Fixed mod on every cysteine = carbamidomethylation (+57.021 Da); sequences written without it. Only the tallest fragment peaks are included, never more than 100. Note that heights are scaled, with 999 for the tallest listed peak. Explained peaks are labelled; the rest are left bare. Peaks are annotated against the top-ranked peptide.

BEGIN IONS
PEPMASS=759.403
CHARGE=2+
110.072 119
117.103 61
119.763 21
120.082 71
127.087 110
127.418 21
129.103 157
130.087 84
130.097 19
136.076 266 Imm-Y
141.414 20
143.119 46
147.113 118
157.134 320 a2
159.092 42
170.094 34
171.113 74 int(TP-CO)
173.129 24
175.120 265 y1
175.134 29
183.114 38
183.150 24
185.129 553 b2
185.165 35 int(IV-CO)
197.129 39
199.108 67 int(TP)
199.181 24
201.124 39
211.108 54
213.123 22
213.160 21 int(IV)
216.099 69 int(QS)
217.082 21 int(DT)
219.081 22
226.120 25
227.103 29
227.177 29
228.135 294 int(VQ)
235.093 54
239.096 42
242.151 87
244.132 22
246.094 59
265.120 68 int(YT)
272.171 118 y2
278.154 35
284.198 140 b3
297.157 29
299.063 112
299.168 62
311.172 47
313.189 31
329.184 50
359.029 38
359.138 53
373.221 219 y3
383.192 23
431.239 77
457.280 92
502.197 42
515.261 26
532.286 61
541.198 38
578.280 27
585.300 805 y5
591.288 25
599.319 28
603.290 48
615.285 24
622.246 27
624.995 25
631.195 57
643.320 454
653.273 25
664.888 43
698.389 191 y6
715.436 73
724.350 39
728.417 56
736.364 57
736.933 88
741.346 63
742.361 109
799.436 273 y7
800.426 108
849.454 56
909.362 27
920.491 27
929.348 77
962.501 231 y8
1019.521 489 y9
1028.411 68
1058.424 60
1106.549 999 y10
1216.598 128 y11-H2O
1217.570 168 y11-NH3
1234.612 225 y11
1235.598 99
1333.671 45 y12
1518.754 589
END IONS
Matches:
1) AIVQSGYTLPDTPR (confidence 99%)
Elemental formula: C67H108N18O22
Calculated monoisotopic mass: 1516.7886 Da
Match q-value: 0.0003
Residues the ladder does not order: A1-I2, P10-D11

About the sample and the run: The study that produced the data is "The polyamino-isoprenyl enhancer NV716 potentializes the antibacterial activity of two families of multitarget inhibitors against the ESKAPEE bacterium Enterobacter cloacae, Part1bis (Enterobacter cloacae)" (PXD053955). Sample source (organism): Enterobacter cloacae. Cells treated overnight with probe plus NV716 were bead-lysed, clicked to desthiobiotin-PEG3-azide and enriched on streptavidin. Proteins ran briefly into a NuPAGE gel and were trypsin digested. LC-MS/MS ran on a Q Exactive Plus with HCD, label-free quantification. Recorded for this sample: strain: ATCC 23355; material: cell lysate; extract: streptavidin enrichment of click-labelled proteins. The sample was digested using trypsin. For these measurements the instrument was Q Exactive Plus. Charge deconvolution was applied to those fragments whose charge was readable.